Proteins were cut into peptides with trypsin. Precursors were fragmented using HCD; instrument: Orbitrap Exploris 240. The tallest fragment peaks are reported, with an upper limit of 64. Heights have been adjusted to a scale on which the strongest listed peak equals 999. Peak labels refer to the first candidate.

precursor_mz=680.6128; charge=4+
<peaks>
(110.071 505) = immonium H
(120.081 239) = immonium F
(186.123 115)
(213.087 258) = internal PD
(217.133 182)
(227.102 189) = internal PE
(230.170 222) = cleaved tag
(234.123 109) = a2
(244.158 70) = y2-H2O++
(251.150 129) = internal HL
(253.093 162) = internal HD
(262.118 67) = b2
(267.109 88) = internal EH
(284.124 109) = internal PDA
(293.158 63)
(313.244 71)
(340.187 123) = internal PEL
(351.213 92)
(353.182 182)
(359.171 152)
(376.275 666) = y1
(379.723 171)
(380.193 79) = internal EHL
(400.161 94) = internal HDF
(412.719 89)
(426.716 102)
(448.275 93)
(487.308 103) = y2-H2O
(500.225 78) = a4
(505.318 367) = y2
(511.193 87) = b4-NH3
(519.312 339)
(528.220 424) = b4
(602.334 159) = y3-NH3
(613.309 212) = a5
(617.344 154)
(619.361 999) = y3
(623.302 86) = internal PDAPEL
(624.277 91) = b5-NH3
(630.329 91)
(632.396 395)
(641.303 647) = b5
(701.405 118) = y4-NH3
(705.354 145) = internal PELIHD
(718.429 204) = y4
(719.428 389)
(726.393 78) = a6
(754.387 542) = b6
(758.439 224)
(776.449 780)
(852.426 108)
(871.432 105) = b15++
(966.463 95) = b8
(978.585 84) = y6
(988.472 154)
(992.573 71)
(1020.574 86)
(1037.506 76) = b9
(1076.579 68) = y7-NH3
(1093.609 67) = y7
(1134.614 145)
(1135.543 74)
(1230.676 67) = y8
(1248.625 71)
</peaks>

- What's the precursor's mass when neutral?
  The m/z less the proton mass (1.00728), all multiplied by 4, is 2718.422 Da.

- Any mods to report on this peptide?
  Yes, a TMT 6/10/11-plex tag on K21.

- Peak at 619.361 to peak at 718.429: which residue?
  Measured gap 99.068 versus residue mass 99.068: a match to valine (V).

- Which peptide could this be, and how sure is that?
  NFEHLIPDAPELIHDFLVNEK(+229.16) (99%)